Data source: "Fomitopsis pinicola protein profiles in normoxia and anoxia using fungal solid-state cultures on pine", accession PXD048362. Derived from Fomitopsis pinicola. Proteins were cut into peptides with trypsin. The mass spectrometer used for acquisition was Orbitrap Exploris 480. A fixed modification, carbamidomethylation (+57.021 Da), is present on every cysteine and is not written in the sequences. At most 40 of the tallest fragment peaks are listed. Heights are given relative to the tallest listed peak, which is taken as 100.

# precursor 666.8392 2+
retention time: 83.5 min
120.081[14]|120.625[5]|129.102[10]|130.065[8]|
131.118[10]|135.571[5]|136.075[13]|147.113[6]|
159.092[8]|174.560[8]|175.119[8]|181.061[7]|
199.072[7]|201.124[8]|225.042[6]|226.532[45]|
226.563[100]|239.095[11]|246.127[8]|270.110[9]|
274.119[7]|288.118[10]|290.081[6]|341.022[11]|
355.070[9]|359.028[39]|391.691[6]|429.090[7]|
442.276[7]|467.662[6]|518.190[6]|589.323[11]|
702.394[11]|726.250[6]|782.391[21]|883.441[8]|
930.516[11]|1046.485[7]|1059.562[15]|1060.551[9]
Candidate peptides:
- ICEDILDVLDK, 90%
Formula: C57H97N13O21S
Mass error: -0.3 ppm
Explained intensity: 17%
Backbone bonds with an ion: 6 of 10
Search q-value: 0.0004
Stretches of unproven order: I1-C2, D7-D10
Assigned peaks: 147.11 = y1, 589.32 = y5, 702.39 = y6, 930.52 = y8, 1059.56 = y9, 274.12 = b2, 518.19 = b4, 129.10 = y1-H2O, 246.13 = a2